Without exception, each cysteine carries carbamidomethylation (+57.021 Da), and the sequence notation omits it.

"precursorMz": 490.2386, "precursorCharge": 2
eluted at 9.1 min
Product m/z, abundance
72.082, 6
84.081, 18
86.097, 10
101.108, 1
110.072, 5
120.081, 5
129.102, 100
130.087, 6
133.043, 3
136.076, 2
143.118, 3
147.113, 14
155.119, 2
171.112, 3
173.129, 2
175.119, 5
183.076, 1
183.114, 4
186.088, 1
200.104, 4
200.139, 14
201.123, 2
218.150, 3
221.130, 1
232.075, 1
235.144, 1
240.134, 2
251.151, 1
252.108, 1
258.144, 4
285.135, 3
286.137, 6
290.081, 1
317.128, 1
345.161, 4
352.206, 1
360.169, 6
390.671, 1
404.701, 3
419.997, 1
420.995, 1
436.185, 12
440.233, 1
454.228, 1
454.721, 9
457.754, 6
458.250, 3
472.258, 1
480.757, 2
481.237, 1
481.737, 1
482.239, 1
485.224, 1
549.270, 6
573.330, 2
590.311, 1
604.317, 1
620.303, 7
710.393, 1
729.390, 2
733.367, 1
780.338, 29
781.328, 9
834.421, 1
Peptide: AKCAICEK
Match confidence: 98%
Formula: C39H70N12O13S2
Error: -0.0 ppm
Intensity explained: 70%
Observed mass: 978.463 Da
Stretches of unproven order: C6-E7
Assignments: 147.113 = y_1, 436.185 = y_3, 549.270 = y_4, 620.303 = y_5, 780.338 = y_6, 390.671 = y_6^2+, 454.721 = y_7^2+, 200.139 = b_2, 360.169 = b_3, 129.102 = y_1-18, 130.087 = y_1-17, 258.144 = y_2-18, 183.114 = b_2-17, 481.237 = precursor-18^2+, 345.161 = int CAI, 84.081 = imm K-17, 86.097 = imm L/I, 101.108 = imm K, 133.043 = imm C(cam), 481.737 = precursor-18^2+ isotope, 482.239 = precursor-18^2+ 2nd isotope

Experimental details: For digestion, trypsin was used.